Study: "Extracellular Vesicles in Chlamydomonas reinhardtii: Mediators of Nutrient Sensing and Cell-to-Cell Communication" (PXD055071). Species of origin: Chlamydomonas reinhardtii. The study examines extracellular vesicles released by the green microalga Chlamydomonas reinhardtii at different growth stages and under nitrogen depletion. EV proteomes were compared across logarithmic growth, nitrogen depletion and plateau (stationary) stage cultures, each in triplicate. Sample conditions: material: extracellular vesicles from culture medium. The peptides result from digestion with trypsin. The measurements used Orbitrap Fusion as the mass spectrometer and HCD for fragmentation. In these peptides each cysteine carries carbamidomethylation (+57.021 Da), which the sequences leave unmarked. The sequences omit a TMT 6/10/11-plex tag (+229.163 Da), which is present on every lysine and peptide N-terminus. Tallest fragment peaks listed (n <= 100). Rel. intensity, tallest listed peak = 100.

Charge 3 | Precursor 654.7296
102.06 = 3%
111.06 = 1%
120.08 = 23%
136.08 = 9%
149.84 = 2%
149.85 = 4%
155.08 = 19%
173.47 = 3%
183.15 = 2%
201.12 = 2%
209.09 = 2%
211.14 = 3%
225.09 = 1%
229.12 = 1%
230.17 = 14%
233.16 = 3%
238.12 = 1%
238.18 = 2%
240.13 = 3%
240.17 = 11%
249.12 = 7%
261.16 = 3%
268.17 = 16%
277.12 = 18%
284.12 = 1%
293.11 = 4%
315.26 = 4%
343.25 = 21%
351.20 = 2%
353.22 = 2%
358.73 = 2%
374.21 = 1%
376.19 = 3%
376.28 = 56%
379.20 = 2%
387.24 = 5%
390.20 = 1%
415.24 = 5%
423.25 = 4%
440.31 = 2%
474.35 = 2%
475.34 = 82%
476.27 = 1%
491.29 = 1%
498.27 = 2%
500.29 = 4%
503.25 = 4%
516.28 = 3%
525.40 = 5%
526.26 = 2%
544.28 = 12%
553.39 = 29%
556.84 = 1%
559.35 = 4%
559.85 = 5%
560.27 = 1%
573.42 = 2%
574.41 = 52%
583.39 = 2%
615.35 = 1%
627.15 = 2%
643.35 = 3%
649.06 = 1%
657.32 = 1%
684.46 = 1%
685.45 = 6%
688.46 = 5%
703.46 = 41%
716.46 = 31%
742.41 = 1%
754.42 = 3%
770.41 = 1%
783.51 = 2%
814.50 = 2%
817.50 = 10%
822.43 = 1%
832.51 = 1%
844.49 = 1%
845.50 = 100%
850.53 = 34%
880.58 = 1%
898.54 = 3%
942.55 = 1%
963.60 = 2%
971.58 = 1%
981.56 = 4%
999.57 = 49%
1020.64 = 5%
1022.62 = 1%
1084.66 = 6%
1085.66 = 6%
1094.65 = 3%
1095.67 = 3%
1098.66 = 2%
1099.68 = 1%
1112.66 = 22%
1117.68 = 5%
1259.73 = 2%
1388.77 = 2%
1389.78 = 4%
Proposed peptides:
- LPIYEPGLFEVVK, 99%
Formula: C90[13C]8H154N16[15N]2O23
Precursor error: +1.3 ppm
Backbone bonds with an ion: 12 of 12
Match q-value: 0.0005
From protein: UDP-glucose 6-dehydrogenase (EZY12, A2PZC3)
Position in protein: 46-58
Protein's organism: Chlamydomonas reinhardtii
Neutral mass: 1961.167 Da
Fragment annotation:
376.28 → y1
475.34 → y2
238.18 → y2²⁺
574.41 → y3
703.46 → y4
850.53 → y5
963.60 → y6
1020.64 → y7
1117.68 → y8
559.35 → y8²⁺
343.25 → b1
440.31 → b2
553.39 → b3
716.46 → b4
845.50 → b5
942.55 → b6
999.57 → b7
1112.66 → b8
1259.73 → b9
1388.77 → b10
685.45 → y4-H2O
832.51 → y5-H2O
615.35 → y9-NH3²⁺
981.56 → b7-H2O
1094.65 → b8-H2O
315.26 → a1
525.40 → a3
688.46 → a4
817.50 → a5
971.58 → a7
1084.66 → a8
649.06 → parent-NH3³⁺
155.08 → int. PG
183.15 → int. PI-CO
201.12 → int. EV-CO
211.14 → int. PI
229.12 → int. EV
233.16 → int. LF-CO
249.12 → int. FE-CO
261.16 → int. LF
268.17 → int. PGL
277.12 → int. FE
284.12 → int. EPG
293.11 → int. YE
374.21 → int. PIY
376.19 → int. FEV
390.20 → int. LFE
415.24 → int. PGLF
503.25 → int. PIYE
544.28 → int. PGLFE
643.35 → int. PGLFEV
657.32 → int. PIYEPG
102.06 → imm. E
120.08 → imm. F
136.08 → imm. Y
230.17 → whole tag
559.85 → y8²⁺ 13C
1085.66 → a8 13C